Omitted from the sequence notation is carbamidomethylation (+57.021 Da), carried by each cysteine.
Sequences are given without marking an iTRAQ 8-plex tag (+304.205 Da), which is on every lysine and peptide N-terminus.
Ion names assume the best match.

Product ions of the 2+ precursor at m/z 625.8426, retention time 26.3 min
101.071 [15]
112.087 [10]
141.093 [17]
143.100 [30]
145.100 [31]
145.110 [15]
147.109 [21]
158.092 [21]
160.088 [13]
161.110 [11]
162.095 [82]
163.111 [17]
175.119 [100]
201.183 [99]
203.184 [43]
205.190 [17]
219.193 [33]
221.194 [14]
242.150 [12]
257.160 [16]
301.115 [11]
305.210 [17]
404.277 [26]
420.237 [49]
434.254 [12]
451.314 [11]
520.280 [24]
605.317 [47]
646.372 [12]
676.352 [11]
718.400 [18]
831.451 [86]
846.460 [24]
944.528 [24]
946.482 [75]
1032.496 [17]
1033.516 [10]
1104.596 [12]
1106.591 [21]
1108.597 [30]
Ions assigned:
* 175.12 = y1 +R
* 646.37 = y5
* 831.45 = y7 +GQ
* 420.24 = b1 +D
* 605.32 = b3 +GQ
* 718.40 = b4 +L
* 846.46 = b5 +Q
* 158.09 = y1-NH3
* 257.16 = y2-NH3
* 101.07 = Q immonium
* 112.09 = R-NH3 immonium
* 305.21 = tag ion
Top hit: DGQLQMVR
Conf.: 0.99
Modifications: only the fixed ones | Chemical formula: C45[13C]7H91N16[15N]O16S | Explained intensity: 36% | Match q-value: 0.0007 | Protein: Tenascin-X (TNXB, P22105) | Organism: Homo sapiens | Residues the ladder does not order: G2-Q3, M6-V7

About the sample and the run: Sampled organism(s): Homo sapiens. Digestion was done with trypsin. The measurements were made on Q Exactive.